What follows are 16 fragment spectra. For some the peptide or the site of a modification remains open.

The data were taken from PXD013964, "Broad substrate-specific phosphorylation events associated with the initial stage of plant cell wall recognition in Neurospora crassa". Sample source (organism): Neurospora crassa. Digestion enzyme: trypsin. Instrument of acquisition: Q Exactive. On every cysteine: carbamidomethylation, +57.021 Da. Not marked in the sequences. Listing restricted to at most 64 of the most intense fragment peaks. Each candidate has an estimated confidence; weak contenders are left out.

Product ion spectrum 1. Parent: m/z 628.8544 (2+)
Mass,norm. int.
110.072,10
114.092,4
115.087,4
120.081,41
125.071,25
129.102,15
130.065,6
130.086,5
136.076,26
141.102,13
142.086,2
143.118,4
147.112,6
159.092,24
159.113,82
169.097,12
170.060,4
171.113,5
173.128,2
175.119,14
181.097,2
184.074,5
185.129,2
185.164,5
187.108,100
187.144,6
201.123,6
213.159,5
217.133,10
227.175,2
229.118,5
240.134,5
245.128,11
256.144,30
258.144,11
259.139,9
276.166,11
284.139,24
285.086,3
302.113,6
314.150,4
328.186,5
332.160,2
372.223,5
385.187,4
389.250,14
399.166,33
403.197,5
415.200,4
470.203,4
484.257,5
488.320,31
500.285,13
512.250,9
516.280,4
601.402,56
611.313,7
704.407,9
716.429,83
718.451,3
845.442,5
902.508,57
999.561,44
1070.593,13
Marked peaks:
- 143.118: int(VA-28)
- 159.092: Imm-W
- 159.113: a2
- 169.097: b2-18
- 171.113: int(VA)
- 173.128: int(IS-28)
- 185.164: int(IV-28)
- 187.108: b2
- 201.123: int(IS)
- 213.159: int(IV)
- 229.118: int(DI)
- 240.134: b3-18
- 256.144: int(PW-28)
- 258.144: b3
- 259.139: y2-17
- 276.166: y2
- 284.139: int(PW)
- 302.113: int(WD)
- 328.186: int(DIV)
- 372.223: y3-17
- 389.250: y3
- 399.166: int(PWD)
- 415.200: int(WDI)
- 470.203: int(APWD)
- 488.320: y4
- 500.285: y8^2
- 512.250: int(PWDI)
- 601.402: y5
- 716.429: y6
- 902.508: y7
- 999.561: y8
- 1070.593: y9
Candidate: SVAPWDIVISR(+14.02)
Confidence: toss-up
Precursor neutral mass: 1255.694 Da

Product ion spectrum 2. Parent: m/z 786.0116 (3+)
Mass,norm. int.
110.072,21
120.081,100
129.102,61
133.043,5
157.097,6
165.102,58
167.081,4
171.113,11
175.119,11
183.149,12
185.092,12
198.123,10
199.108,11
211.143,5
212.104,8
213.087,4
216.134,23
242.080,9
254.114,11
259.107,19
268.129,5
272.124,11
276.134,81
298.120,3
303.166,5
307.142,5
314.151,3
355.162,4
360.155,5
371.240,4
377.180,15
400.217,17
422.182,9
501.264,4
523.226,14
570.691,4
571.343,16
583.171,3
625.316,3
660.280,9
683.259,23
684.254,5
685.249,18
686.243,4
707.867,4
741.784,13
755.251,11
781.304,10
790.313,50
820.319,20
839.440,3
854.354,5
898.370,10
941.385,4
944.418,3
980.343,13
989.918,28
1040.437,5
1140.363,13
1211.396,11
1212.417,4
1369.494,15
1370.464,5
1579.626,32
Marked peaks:
- 110.072: Imm-H
- 120.081: Imm-F
- 133.043: Imm-C(cam)
- 157.097: int(PS-28)
- 167.081: int(PS-18)
- 171.113: int(LG)
- 175.119: y1
- 183.149: int(PL-28)
- 185.092: int(PS)
- 198.123: int(SK-18)
- 199.108: int(TP)
- 211.143: int(PL)
- 216.134: int(SK)
- 254.114: int(PSS-18)
- 259.107: b2-17
- 272.124: int(PSS)
- 276.134: b2
- 303.166: int(SSK)
- 360.155: b3-17
- 377.180: b3
- 400.217: int(PSSK)
- 422.182: y3
- 523.226: y4
- 570.691: y8^2
- 660.280: y17^3
- 683.259: y5
- 685.249: y11^2
- 741.784: y12^2
- 781.304: y13-18^2
- 790.313: y13^2
- 820.319: y6
- 854.354: y14^2
- 941.385: y16^2
- 980.343: y7
- 989.918: y17^2
- 1040.437: y18^2
- 1140.363: y8
- 1211.396: y9
- 1369.494: y11
- 1579.626: y13
Candidate: FQTPSSKPLGTACCHCTSCR picked at isotope +1
Confidence: near certain
Molecular formula: C94H151N31O32S4; Theoretical neutral mass: 2354.0024 Da; Cleavages seen: 15 of 19; Precursor neutral mass: 2355.013 Da (M+1 peak)

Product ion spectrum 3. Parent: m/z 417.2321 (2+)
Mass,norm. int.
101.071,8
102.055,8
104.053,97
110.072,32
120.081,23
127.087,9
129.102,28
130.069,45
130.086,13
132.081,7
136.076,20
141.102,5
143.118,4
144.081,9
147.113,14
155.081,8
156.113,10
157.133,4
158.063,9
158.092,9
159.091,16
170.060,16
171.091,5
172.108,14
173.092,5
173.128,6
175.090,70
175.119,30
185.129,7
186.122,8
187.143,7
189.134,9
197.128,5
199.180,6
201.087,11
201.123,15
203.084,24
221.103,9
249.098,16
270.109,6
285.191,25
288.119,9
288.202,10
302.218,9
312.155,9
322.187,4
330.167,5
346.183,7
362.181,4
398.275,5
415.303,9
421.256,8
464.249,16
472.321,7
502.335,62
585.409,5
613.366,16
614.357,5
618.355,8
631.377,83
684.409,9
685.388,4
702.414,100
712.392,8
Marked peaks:
- 102.055: Imm-E
- 104.053: Imm-M
- 172.108: y1-17
- 173.092: int(AE-28)
- 173.128: int(SL-28)
- 175.090: a2
- 189.134: y1
- 201.087: int(AE)
- 201.123: int(SL)
- 203.084: b2
- 270.109: int(AES-18)
- 285.191: y2-17
- 288.119: int(AES)
- 302.218: y2
- 312.155: int(ESL-18)
- 330.167: int(ESL)
- 398.275: y3-17
- 415.303: y3
- 502.335: y4
- 613.366: y5-18
- 631.377: y5
- 684.409: y6-18
- 685.388: y6-17
- 702.414: y6
Candidate: MAESLLR(+14.02)
Confidence: likely
Precursor neutral mass: 832.450 Da

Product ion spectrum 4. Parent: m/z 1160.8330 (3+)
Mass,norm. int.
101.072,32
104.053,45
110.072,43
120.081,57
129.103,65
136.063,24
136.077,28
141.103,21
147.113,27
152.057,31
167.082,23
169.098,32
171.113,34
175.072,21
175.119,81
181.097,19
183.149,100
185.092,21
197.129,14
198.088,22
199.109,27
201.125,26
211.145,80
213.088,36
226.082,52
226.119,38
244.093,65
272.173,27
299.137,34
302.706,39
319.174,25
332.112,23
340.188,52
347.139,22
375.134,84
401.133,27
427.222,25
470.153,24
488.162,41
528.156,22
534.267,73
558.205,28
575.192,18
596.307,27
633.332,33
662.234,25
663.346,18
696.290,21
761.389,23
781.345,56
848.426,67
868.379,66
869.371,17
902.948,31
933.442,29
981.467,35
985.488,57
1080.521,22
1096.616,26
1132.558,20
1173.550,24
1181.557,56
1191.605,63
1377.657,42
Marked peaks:
- 101.072: Imm-Q
- 104.053: Imm-M
- 110.072: Imm-H
- 120.081: Imm-F
- 175.072: b2
- 175.119: y1
- 244.093: b3-18
- 319.174: y3
- 340.188: int(PLE)
- 375.134: b4-18
- 534.267: y5
- 558.205: int(PTDED)
- 633.332: y6
- 761.389: y7
- 848.426: y8
- 902.948: y18^2
- 985.488: y9
- 1132.558: y10
- 1181.557: y23^2
- 1377.657: y13
Candidate: SSSMMSS(+79.97)PLEPTDEDGLGSLGTSFHSQVSQGSR picked at isotope +2
Confidence: toss-up
Could also be: SSSMMS(+79.97)SPLEPTDEDGLGSLGTSFHSQVSQGSR picked at isotope +2, long shot; SSS(+79.97)MMSSPLEPTDEDGLGSLGTSFHSQVSQGSR picked at isotope +2, long shot
Precursor neutral mass: 3479.477 Da (M+2 peak)

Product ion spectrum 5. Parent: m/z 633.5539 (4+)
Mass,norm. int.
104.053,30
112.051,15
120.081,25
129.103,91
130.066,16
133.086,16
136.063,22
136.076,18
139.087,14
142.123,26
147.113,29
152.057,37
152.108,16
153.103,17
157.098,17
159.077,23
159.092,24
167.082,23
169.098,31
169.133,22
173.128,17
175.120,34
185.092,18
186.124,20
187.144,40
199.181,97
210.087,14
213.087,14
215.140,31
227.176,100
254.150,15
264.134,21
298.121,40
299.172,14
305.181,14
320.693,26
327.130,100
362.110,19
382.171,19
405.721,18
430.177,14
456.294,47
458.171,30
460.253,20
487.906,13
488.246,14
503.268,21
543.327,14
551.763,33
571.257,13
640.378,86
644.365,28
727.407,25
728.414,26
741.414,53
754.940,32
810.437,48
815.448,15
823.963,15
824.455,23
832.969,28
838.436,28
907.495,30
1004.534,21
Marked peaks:
- 104.053: Imm-M
- 136.076: Imm-Y
- 175.120: y1
- 187.144: a2
- 215.140: b2
- 254.150: b3-18
- 320.693: y6^2
- 456.294: y4
- 543.327: y5
- 640.378: y6
- 754.940: y14^2
- 832.969: y16-98^2
- 838.436: y15^2
Candidate: LTGTS(+79.97)PMSS(+79.97)PIRPGYGKPSPLAR picked at isotope +1
Confidence: likely
Could also be: LTGT(+79.97)SPMSS(+79.97)PIRPGYGKPSPLAR picked at isotope +1, long shot; LTGTS(+79.97)PMS(+79.97)SPIRPGYGKPSPLAR picked at isotope +1, long shot
Precursor neutral mass: 2530.186 Da (M+1 peak)

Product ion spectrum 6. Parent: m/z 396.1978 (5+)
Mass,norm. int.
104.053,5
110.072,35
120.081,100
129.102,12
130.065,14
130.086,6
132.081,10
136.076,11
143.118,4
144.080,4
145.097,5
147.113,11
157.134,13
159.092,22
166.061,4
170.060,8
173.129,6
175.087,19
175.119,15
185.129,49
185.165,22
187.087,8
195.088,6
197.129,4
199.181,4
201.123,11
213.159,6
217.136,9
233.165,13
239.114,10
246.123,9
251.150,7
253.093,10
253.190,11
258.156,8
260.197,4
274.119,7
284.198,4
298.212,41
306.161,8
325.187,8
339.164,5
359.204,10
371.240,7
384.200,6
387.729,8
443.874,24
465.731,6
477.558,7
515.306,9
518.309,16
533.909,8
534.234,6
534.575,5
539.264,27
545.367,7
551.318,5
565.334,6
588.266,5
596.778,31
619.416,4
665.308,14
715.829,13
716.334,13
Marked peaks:
- 110.072: Imm-H
- 120.081: Imm-F
- 136.076: Imm-Y
- 159.092: Imm-W
- 175.119: y1
- 185.165: a2
- 213.159: b2
- 239.114: int(TH)
- 253.093: int(HD)
- 258.156: y4^2
- 359.204: y3
- 384.200: y6^2
- 443.874: y10^3
- 465.731: y7^2
- 477.558: y11^3
- 515.306: y4
- 539.264: y8^2
- 588.266: y9-17^2
- 596.778: y9^2
- 665.308: y10^2
- 715.829: y11^2
- 716.334: y11^2 iso1
Candidate: VLFWTHDFYHDRPSR picked at isotope +1
Confidence: near certain
Molecular formula: C93H126N26O23; Theoretical neutral mass: 1974.9489 Da; Cleavages seen: 10 of 14; Precursor neutral mass: 1975.953 Da (M+1 peak)

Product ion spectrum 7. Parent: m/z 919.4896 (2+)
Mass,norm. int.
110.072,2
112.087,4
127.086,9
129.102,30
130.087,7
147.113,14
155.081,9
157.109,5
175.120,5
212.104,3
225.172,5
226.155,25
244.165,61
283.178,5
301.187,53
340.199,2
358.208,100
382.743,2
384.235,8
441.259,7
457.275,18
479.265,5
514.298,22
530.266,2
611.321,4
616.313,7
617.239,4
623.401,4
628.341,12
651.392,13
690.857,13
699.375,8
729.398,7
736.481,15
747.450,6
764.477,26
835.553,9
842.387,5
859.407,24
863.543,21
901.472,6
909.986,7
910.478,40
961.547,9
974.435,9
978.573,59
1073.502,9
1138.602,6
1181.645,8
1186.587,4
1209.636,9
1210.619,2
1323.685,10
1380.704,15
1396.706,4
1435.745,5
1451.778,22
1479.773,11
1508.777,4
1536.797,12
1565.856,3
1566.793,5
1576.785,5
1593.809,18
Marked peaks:
- 112.087: Imm-R-17
- 127.086: int(GP-28)
- 129.102: y1-18
- 130.087: y1-17
- 147.113: y1
- 155.081: int(GP)
- 212.104: int(GGP)
- 226.155: y2-18
- 244.165: y2
- 283.178: y3-18
- 301.187: y3
- 340.199: y4-18
- 358.208: y4
- 384.235: b3
- 441.259: b4
- 457.275: y5
- 514.298: y6
- 623.401: a6
- 628.341: y7
- 651.392: b6
- 690.857: b13^2
- 699.375: y8
- 736.481: a7
- 747.450: b7-17
- 764.477: b7
- 835.553: a8
- 842.387: y9-17
- 859.407: y9
- 863.543: b8
- 909.986: precursor-18^2
- 910.478: precursor-17^2
- 961.547: b9-17
- 974.435: y10
- 978.573: b9
- 1073.502: y11
- 1138.602: b10
- 1181.645: a11
- 1186.587: y12
- 1209.636: b11
- 1323.685: b12
- 1380.704: b13
- 1435.745: y15-18
- 1451.778: a14
- 1479.773: b14
- 1536.797: b15
- 1576.785: b16-17
- 1593.809: b16
Candidate: RINGPLIVDCANGVGGPK picked at isotope +1
Confidence: near certain
Molecular formula: C78H133N25O24S; Theoretical neutral mass: 1835.9676 Da; Cleavages seen: 14 of 17; Precursor neutral mass: 1836.965 Da (M+1 peak)

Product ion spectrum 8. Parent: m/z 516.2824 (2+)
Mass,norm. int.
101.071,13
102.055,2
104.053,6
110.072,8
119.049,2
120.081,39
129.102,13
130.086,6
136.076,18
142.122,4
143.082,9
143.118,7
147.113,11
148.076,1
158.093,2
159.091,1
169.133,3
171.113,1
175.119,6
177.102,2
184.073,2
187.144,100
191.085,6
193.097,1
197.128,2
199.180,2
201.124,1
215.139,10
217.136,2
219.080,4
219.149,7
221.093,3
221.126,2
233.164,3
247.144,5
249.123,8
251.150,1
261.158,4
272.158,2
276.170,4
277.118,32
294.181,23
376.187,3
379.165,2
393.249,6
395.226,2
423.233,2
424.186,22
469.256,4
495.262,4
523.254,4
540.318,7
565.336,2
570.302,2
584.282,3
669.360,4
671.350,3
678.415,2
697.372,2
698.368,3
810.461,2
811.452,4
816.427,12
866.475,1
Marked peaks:
- 102.055: Imm-E
- 120.081: Imm-F
- 129.102: y1-18
- 130.086: y1-17
- 147.113: y1
- 187.144: a2
- 197.128: b2-18
- 215.139: b2
- 219.149: int(FV-28)
- 233.164: int(LF-28)
- 247.144: int(FV)
- 249.123: int(FE-28)
- 261.158: int(LF)
- 276.170: y2-18
- 277.118: int(FE)
- 294.181: y2
- 376.187: int(EFV)
- 393.249: y3
- 424.186: int(FEF)
- 523.254: int(FEFV)
- 540.318: y4
- 669.360: y5
- 816.427: y6
Candidate: TLFEFVFK picked at isotope +1
Confidence: near certain
Molecular formula: C53H75N9O12; Theoretical neutral mass: 1029.5535 Da; Cleavages seen: 6 of 7; Precursor neutral mass: 1030.550 Da (M+1 peak)

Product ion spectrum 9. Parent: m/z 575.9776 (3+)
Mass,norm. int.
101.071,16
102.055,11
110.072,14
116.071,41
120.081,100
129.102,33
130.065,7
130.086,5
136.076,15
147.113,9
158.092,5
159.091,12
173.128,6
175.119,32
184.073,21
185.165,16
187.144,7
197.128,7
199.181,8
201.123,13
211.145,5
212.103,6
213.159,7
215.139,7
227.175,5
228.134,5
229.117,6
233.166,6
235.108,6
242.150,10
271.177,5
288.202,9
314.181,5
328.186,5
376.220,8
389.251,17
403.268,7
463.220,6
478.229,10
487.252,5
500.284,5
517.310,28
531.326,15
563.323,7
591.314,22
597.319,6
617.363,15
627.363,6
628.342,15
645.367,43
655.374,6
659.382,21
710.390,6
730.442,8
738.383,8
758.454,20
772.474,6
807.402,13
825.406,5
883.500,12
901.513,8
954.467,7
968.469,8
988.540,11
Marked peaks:
- 101.071: Imm-Q
- 120.081: Imm-F
- 158.092: y1-17
- 175.119: y1
- 187.144: int(TL-28)
- 197.128: int(TL-18)
- 201.123: int(DI-28)
- 215.139: int(TL)
- 229.117: int(DI)
- 235.108: int(FS)
- 242.150: int(LQ)
- 271.177: y2-17
- 288.202: y2
- 314.181: y5-18^2
- 389.251: y3
- 463.220: int(FSDI)
- 478.229: b4
- 500.284: y4-17
- 517.310: y4
- 563.323: a5
- 591.314: b5
- 627.363: y5-18
- 628.342: y5-17
- 645.367: y5
- 710.390: a6
- 738.383: b6
- 758.454: y6
- 807.402: b7-18
- 825.406: b7
- 883.500: y7-18
- 901.513: y7
- 968.469: b8
- 988.540: y8
Candidate: KFSDIFSE(+14.02)LQQTLR
Confidence: very likely
Molecular formula: C78H124N20O24; Theoretical neutral mass: 1724.9097 Da; Error: +0.7 ppm; Cleavages seen: 10 of 13; Precursor neutral mass: 1724.911 Da

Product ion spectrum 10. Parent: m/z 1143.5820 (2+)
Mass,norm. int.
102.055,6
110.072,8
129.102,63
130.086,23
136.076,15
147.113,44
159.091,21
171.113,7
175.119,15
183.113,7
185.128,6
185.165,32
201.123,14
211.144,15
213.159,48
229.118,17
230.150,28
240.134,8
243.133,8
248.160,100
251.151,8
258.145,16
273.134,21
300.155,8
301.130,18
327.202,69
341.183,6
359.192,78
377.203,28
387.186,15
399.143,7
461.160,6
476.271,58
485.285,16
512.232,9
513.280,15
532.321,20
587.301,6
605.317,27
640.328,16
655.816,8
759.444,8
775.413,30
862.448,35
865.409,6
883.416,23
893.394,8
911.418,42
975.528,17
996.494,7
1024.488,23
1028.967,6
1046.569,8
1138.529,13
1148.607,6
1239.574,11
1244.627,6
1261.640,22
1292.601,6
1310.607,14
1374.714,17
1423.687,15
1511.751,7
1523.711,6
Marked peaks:
- 102.055: Imm-E
- 110.072: Imm-H
- 129.102: y1-18
- 130.086: y1-17
- 147.113: y1
- 159.091: Imm-W
- 171.113: int(GL)
- 183.113: int(LS-18)
- 185.128: int(AL)
- 185.165: a2
- 201.123: int(LS)
- 213.159: b2
- 229.118: int(EV)
- 230.150: y2-18
- 240.134: int(LSG-18)
- 243.133: int(LE)
- 248.160: y2
- 251.151: int(HL)
- 258.145: int(LSG)
- 273.134: int(NW-28)
- 300.155: int(GLE)
- 301.130: int(NW)
- 327.202: b3
- 359.192: y3-18
- 377.203: y3
- 387.186: int(SGLE)
- 399.143: int(CTH)
- 461.160: int(NWC)
- 476.271: y4
- 485.285: a4
- 513.280: b4
- 587.301: y5-18
- 605.317: y5
- 655.816: b11^2
- 775.413: y7
- 862.448: y8
- 883.416: a7
- 893.394: b7-18
- 911.418: b7
- 975.528: y9
- 1024.488: b8
- 1046.569: y10
- 1138.529: b9
- 1239.574: b10
- 1244.627: y12-17
- 1261.640: y12
- 1292.601: b11-18
- 1310.607: b11
- 1423.687: b12
Candidate: LVNWCTHLNTALSGLEVETK picked at isotope +1
Confidence: near certain
Molecular formula: C100H161N27O32S; Theoretical neutral mass: 2284.1522 Da; Cleavages seen: 15 of 19; Precursor neutral mass: 2285.149 Da (M+1 peak)

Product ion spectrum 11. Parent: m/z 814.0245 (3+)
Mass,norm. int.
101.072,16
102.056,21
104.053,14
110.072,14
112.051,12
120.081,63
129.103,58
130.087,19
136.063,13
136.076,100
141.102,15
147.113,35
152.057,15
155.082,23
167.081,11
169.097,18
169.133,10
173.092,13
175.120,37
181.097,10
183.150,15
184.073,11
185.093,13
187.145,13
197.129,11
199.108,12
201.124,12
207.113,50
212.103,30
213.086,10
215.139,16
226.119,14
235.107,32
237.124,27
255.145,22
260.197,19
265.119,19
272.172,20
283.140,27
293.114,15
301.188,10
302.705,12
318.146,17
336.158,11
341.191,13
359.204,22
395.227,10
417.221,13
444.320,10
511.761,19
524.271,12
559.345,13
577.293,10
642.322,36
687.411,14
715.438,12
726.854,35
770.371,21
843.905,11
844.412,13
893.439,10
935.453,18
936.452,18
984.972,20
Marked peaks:
- 101.072: Imm-Q
- 102.056: Imm-E
- 129.103: y1-18
- 130.087: y1-17
- 136.076: Imm-Y
- 147.113: y1
- 187.145: y3^2
- 207.113: a2
- 235.107: b2
- 260.197: y2
- 318.146: b3-18
- 336.158: b3
- 444.320: y4
- 559.345: y5
- 687.411: y6
Candidate: YATYELNQESDGS(+79.97)DVQDALLK picked at isotope +1
Confidence: toss-up
Could also be: YATYELNQES(+79.97)DGSDVQDALLK picked at isotope +1, long shot
Precursor neutral mass: 2439.052 Da (M+1 peak)

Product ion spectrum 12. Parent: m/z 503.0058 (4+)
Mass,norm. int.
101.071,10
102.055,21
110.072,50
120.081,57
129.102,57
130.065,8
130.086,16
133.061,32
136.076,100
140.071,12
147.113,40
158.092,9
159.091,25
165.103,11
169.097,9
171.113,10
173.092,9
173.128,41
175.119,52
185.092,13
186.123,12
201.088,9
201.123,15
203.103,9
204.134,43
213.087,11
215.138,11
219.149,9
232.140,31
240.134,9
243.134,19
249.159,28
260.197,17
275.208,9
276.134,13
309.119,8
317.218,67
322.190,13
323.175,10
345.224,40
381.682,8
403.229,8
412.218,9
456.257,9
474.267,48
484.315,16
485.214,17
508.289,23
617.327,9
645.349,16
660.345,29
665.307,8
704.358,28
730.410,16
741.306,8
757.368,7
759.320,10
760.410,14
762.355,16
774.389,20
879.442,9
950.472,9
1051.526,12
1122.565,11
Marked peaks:
- 110.072: Imm-H
- 136.076: Imm-Y
- 158.092: y1-17
- 175.119: y1
- 249.159: a2
- 323.175: y5^2
- 508.289: y4
- 645.349: y5
- 757.368: y14-18^2
- 879.442: y7
- 950.472: y8
- 1051.526: y9
- 1122.565: y10
Candidate: LYTVNTGHATAAYHGYIR picked at isotope +1
Confidence: likely
Could also be: LYTVN(+0.98)TGHATAAYHGYIR, long shot
Precursor neutral mass: 2007.994 Da (M+1 peak)

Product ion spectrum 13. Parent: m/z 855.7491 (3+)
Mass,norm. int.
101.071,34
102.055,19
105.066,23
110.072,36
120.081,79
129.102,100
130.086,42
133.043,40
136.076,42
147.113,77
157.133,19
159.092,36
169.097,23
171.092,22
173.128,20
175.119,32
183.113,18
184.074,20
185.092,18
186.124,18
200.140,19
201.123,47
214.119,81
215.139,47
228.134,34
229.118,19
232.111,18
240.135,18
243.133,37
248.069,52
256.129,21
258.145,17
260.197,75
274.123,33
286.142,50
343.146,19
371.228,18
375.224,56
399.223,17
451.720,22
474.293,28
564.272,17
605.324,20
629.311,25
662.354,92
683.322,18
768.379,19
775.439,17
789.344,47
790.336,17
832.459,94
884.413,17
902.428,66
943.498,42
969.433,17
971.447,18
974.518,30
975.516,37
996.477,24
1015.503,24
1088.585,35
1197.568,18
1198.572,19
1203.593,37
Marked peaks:
- 101.071: Imm-Q
- 102.055: Imm-E
- 129.102: y1-18
- 130.086: y1-17
- 133.043: Imm-C(cam)
- 147.113: y1
- 228.134: int(GIG)
- 260.197: y2
- 274.123: b2
- 375.224: y3
- 451.720: b7^2
- 474.293: y4
- 662.354: y6
- 775.439: y7
- 789.344: b6
- 832.459: y8
- 884.413: b7-18
- 902.428: b7
- 943.498: y9-17
- 971.447: b18-18^2
- 1088.585: y11
- 1203.593: y12
Candidate: ICKEEEIISCVDGAQGIGMVDLK picked at isotope +1
Confidence: near certain
Molecular formula: C107H182N28O38S3; Theoretical neutral mass: 2563.2332 Da; Cleavages seen: 12 of 22; Precursor neutral mass: 2564.225 Da (M+1 peak)

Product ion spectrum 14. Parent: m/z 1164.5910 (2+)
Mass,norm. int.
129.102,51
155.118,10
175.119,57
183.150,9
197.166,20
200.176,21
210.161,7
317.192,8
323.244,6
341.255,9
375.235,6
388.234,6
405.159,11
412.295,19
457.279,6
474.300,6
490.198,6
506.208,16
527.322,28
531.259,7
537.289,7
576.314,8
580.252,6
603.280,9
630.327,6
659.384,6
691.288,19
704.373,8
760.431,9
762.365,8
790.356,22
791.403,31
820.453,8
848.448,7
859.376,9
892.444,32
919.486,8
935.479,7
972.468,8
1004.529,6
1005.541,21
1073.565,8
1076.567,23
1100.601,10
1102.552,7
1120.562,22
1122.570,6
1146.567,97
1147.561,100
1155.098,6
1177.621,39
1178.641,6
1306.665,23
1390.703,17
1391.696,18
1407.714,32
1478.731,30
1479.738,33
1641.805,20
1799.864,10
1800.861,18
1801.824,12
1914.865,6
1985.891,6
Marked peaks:
- 175.119: y1
- 200.176: a2
- 210.161: b2-18
- 317.192: y3
- 323.244: b3-18
- 341.255: b3
- 388.234: y4
- 412.295: b4
- 527.322: b5
- 576.314: y6
- 704.373: y7
- 791.403: y8
- 820.453: a8
- 848.448: b8
- 892.444: y9
- 919.486: b9
- 1005.541: y10
- 1076.567: y11
- 1155.098: precursor-17^2
- 1177.621: y12
- 1306.665: y13
- 1390.703: y14-17
- 1391.696: y14-17 iso1
- 1407.714: y14
- 1478.731: y15
- 1479.738: y15 iso1
- 1641.805: y16
- 1799.864: y18
- 1800.861: y18 iso1
Candidate: KVLADGTYATETALTSQSTAAAR picked at isotope +2
Confidence: near certain
Molecular formula: C98H164N28O37; Theoretical neutral mass: 2325.1812 Da; Cleavages seen: 17 of 22; Precursor neutral mass: 2327.167 Da (M+2 peak)

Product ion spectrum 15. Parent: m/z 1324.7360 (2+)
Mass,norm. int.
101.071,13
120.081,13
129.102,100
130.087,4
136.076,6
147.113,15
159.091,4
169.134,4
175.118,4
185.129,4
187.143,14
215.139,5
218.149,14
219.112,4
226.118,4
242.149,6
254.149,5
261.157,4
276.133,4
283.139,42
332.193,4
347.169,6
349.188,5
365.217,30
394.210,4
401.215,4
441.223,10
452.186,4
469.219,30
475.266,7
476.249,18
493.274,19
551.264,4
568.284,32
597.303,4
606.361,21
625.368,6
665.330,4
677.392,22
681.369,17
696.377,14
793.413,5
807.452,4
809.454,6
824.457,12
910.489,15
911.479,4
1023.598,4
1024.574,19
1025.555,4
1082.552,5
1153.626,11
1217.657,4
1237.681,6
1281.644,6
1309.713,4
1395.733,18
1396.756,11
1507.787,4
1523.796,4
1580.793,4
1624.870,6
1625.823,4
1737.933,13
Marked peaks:
- 101.071: Imm-Q
- 120.081: Imm-F
- 129.102: y1-18
- 130.087: y1-17
- 147.113: y1
- 159.091: Imm-W
- 187.143: a2
- 215.139: b2
- 218.149: y2
- 283.139: int(PGQ)
- 332.193: int(LFA)
- 347.169: int(QFA)
- 365.217: y3
- 469.219: int(PGQW)
- 475.266: y4-18
- 476.249: y4-17
- 493.274: y4
- 568.284: int(PGQWV)
- 606.361: y5
- 625.368: b6
- 677.392: y6
- 681.369: int(PGQWVL)
- 807.452: y7-17
- 824.457: y7
- 910.489: y18-17^2
- 1023.598: b9
- 1024.574: y9
- 1237.681: y12
- 1309.713: b12
- 1395.733: y14
- 1507.787: b15-17
- 1523.796: y15
- 1624.870: y16
- 1737.933: y17
Candidate: TLKPGQWVLTQGTGGVSLFALQFAK picked at isotope +1
Confidence: near certain
Molecular formula: C124H195N31O33; Theoretical neutral mass: 2646.4534 Da; Cleavages seen: 16 of 24; Precursor neutral mass: 2647.457 Da (M+1 peak)

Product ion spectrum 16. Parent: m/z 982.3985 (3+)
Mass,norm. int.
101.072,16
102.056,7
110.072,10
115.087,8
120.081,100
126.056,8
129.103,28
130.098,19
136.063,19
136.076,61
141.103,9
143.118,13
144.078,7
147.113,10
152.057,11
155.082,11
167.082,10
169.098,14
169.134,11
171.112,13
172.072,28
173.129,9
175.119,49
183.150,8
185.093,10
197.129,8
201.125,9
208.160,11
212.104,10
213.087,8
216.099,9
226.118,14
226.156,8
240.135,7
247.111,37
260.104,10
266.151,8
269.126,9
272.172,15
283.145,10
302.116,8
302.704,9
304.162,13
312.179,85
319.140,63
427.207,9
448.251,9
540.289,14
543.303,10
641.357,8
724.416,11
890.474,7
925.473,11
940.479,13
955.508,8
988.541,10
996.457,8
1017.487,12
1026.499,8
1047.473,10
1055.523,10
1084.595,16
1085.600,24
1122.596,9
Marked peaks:
- 101.072: Imm-Q
- 102.056: Imm-E
- 110.072: Imm-H
- 120.081: Imm-F
- 136.076: Imm-Y
- 144.078: a2
- 155.082: int(PG)
- 172.072: b2
- 173.129: int(SI-28)
- 175.119: y1
- 201.125: int(SI)
- 226.118: int(QP)
- 269.126: int(PGN)
- 302.116: b3-17
- 312.179: y2
- 319.140: b3
- 427.207: y3
- 540.289: y4
- 724.416: y6
- 940.479: y8
- 1055.523: y9
Candidate: NGFYS(+79.97)QPGNNFS(+79.97)N(+0.98)TSIDSEALLDHR picked at isotope +1
Confidence: long shot
Could also be: NGFYS(+79.97)QPGN(+0.98)NFS(+79.97)NTSIDSEALLDHR picked at isotope +1, long shot; NGFYS(+79.97)QPGNN(+0.98)FS(+79.97)NTSIDSEALLDHR picked at isotope +1, long shot; NGFYS(+79.97)Q(+0.98)PGNNFS(+79.97)NTSIDSEALLDHR picked at isotope +1, long shot
Precursor neutral mass: 2944.174 Da (M+1 peak)